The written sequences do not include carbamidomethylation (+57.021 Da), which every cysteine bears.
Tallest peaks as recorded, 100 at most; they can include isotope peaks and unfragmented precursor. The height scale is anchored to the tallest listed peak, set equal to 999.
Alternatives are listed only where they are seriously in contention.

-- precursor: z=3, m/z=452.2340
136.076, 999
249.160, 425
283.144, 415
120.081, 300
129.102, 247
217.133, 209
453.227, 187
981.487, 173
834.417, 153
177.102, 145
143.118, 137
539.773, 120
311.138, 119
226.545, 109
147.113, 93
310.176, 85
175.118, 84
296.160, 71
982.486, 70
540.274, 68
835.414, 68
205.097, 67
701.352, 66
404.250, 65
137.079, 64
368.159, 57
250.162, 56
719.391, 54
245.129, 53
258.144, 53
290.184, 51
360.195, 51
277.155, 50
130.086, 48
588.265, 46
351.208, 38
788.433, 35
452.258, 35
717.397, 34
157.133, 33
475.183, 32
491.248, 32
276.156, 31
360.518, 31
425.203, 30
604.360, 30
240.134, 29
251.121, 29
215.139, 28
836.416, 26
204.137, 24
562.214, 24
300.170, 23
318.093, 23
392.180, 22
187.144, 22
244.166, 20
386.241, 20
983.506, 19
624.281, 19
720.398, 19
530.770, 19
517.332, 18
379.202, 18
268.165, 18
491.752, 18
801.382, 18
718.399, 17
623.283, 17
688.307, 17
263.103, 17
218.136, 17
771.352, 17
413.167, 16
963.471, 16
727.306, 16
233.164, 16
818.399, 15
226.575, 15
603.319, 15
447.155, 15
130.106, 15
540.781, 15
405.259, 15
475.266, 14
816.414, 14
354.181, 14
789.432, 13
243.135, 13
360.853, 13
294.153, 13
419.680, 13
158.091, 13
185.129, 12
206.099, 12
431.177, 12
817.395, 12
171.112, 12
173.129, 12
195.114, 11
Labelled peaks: y1+ +K (147.113), y2+ +E (276.156), y3+ +K (404.250), y4+ +I (517.332), y5+ +S (604.360), y6+ +D (719.391), y7+ +D (834.417), y8+ +F (981.487), y8++ (491.248), y9++ +P (539.773), b2+ +YL (277.155), y1-H2O+ (129.102), y1-NH3+ (130.086), y2-H2O+ (258.144), y3-H2O+ (386.241), y7-H2O+ (816.414), y7-NH3+ (817.395), y8-H2O+ (963.471), y9-H2O++ (530.770), a2+ (249.160), int(PF-CO) (217.133), int(PF) (245.129), int(FD) (263.103), int(DDS) (318.093), int(DDSI) (431.177), int(PFDD) (475.183), int(PFDDS) (562.214), imm F (120.081), imm Y (136.076), y1-H2O+ M+1 (130.106), imm Y M+1 (137.079), int(PF-CO) M+1 (218.136), a2+ M+1 (250.162), y8++ M+1 (491.752), y9++ M+1 (540.274), y9++ M+2 (540.781), y6+ M+1 (720.398), y7+ M+1 (835.414), y7+ M+2 (836.416), y8+ M+1 (982.486)
Candidate: YLPFDDSIKEK [very strong]
Modified residues: none
Error: -1.1 ppm
Matched intensity: 59%
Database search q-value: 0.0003
Neutral mass: 1353.680 Da

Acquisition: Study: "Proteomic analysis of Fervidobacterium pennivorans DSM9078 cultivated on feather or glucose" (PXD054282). This one is from Fervidobacterium pennivorans DSM 9078. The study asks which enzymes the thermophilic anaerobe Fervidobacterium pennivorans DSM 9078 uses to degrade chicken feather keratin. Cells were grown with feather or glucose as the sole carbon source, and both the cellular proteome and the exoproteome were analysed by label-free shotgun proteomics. Recorded for this sample: strain: DSM 9078; genome: CP003260. The protease here was trypsin. Measurements were performed with Orbitrap Exploris 480 as the instrument.